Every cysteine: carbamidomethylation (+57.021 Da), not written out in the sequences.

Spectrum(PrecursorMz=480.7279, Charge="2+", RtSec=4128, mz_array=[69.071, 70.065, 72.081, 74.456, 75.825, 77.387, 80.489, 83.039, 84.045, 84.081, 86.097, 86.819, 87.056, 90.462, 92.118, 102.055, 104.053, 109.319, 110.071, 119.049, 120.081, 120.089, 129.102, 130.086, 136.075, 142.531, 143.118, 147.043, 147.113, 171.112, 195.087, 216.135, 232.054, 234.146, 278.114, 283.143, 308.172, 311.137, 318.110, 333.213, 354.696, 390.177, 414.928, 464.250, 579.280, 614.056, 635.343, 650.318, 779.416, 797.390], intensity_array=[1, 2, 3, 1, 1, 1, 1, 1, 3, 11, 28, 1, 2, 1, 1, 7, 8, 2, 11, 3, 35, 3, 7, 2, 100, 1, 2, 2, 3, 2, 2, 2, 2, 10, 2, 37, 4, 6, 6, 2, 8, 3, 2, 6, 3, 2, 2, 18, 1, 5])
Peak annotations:
- y1, 147.113
- y2, 234.146
- y3, 333.213
- y4, 464.250
- y5, 579.280
- y6, 650.318
- y7, 797.390
- b2, 311.137
- y1-18, 129.102
- y1-17, 130.086
- y2-18, 216.135
- a2, 283.143
- internal ADM, 318.110
- immonium V, 72.081
- immonium K-17, 84.081
- immonium M, 104.053
- immonium F, 120.081
- immonium Y, 136.075
Possible peptides:
- YFADMVSK, firm
Modifications: none
Formula: C44H65N9O13S
Calculated monoisotopic mass: 959.4423 Da
Error: -1.0 ppm
Share of listed intensity explained: 72%
Cleavages seen: 7 of 7
Protein: Poly [ADP-ribose] polymerase 1 (PARP1, P09874)
Residues: 896-903
Species: Homo sapiens
Observed mass: 959.441 Da

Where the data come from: Sample: Homo sapiens. Recorded for this sample: method: label-free. Fragmentation technique: HCD.